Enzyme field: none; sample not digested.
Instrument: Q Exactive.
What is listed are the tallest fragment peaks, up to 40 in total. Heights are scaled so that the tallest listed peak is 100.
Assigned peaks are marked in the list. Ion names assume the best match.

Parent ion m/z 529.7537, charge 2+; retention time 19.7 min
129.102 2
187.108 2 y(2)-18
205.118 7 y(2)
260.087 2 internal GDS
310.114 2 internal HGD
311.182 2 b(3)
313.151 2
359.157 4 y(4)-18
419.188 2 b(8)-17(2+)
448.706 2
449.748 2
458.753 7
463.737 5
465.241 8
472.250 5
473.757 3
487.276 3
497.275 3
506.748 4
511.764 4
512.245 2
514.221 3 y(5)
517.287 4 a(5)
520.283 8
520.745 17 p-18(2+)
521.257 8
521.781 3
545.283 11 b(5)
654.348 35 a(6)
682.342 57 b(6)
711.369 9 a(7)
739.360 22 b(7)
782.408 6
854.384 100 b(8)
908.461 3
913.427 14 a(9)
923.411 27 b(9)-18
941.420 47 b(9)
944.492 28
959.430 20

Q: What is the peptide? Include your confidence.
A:
- GPRAYHGDSV - 99%

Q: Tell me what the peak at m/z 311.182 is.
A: m/z 311.182 is due to b(3), that is, the first 3 residues (GPR), charge 1+.

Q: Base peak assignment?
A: It is b(8) at m/z 854.384: the first 8 residues (GPRAYHGD), charge 1+.